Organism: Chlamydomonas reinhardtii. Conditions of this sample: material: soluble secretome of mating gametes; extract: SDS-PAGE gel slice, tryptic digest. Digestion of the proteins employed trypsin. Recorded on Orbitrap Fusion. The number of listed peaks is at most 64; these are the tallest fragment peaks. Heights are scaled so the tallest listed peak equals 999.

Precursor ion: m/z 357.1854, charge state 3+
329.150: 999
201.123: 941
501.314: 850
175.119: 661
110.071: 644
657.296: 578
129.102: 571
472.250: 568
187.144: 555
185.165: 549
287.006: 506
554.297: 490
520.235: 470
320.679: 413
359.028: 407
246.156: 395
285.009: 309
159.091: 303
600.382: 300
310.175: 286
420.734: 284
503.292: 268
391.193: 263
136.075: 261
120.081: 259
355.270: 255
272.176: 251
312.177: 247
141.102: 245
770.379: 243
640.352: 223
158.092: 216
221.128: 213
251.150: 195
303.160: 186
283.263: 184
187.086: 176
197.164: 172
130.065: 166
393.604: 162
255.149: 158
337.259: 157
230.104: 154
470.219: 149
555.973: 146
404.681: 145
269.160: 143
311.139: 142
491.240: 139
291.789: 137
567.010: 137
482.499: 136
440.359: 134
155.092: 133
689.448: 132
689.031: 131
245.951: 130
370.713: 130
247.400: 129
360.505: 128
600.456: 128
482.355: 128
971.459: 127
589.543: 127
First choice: LWLHESER, very high, 99%
Mods: none | Monoisotopic mass: 1068.5352 Da | Mass error: -0.8 ppm | Matched intensity: 26% | Bonds covered: 5 of 7 | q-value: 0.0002 | Order taken from the database: L1-W2, S6-E7
Fragment ions:
329.150: 999 = y5^2
201.123: 941 = ?
501.314: 850 = ?
175.119: 661 = y1
110.071: 644 = imm. H
657.296: 578 = y5
129.102: 571 = ?
472.250: 568 = ?
187.144: 555 = ?
185.165: 549 = ?
287.006: 506 = ?
554.297: 490 = ?
520.235: 470 = y4
320.679: 413 = ?
359.028: 407 = ?
246.156: 395 = ?
285.009: 309 = ?
159.091: 303 = imm. W
600.382: 300 = ?
310.175: 286 = ?
420.734: 284 = ?
503.292: 268 = ?
391.193: 263 = y3
136.075: 261 = ?
120.081: 259 = ?
355.270: 255 = ?
272.176: 251 = a2
312.177: 247 = ?
141.102: 245 = ?
770.379: 243 = y6
640.352: 223 = ?
158.092: 216 = y1-NH3
221.128: 213 = ?
251.150: 195 = ?
303.160: 186 = ?
283.263: 184 = ?
187.086: 176 = ?
197.164: 172 = ?
130.065: 166 = ?
393.604: 162 = ?
255.149: 158 = ?
337.259: 157 = ?
230.104: 154 = ?
470.219: 149 = y7-NH3^2
555.973: 146 = ?
404.681: 145 = ?
269.160: 143 = ?
311.139: 142 = ?
491.240: 139 = ?
291.789: 137 = ?
567.010: 137 = ?
482.499: 136 = ?
440.359: 134 = ?
155.092: 133 = ?
689.448: 132 = ?
689.031: 131 = ?
245.951: 130 = ?
370.713: 130 = ?
247.400: 129 = ?
360.505: 128 = ?
600.456: 128 = ?
482.355: 128 = ?
971.459: 127 = ?
589.543: 127 = ?